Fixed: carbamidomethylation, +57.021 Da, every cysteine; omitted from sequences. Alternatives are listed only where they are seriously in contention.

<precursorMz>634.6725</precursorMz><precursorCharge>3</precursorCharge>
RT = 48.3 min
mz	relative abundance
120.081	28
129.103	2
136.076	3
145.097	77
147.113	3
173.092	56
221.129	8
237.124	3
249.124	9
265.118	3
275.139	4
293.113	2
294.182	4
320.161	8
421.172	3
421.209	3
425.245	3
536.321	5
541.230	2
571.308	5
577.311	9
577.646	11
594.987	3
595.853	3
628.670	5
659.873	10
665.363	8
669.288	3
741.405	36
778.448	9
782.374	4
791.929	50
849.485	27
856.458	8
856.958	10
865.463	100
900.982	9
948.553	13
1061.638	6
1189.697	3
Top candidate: TAFTYEQLVALENKFK
Match confidence: confident
Modified residues: none
Theoretical neutral mass: 1900.9935 Da
Precursor mass error: +1.2 ppm
Share of listed intensity explained: 96%
Bond coverage: 14 of 15
Residues the ladder does not order: N13-K14
Peak assignments: 120.08: imm(F) | 129.10: y1-H2O | 136.08: imm(Y) | 145.10: a2 | 147.11: y1 | 173.09: b2 | 221.13: internal FT-CO | 237.12: internal TY-CO | 249.12: internal FT | 265.12: internal TY | 293.11: internal YE | 294.18: y2 | 320.16: b3 | 421.17: internal YEQ | 421.21: b4 | 425.25: y7 2+ | 536.32: y4 | 541.23: internal FTYE | 577.31: y14 3+ | 577.65: y14 3+ M+1 | 628.67: precursor-H2O 3+ | 659.87: y11 2+ | 665.36: y5 | 741.41: y12 2+ | 778.45: y6 | 791.93: y13 2+ | 849.49: y7 | 856.46: y14-H2O 2+ | 856.96: y14-NH3 2+ | 865.46: y14 2+ | 900.98: y15 2+ | 948.55: y8 | 1061.64: y9 | 1189.70: y10

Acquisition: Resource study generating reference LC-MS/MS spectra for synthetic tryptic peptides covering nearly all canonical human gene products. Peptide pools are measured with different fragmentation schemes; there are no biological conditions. Sample details: run type: standard. The peptide ions were fragmented by HCD. No biological sample was used; the peptides were synthesised.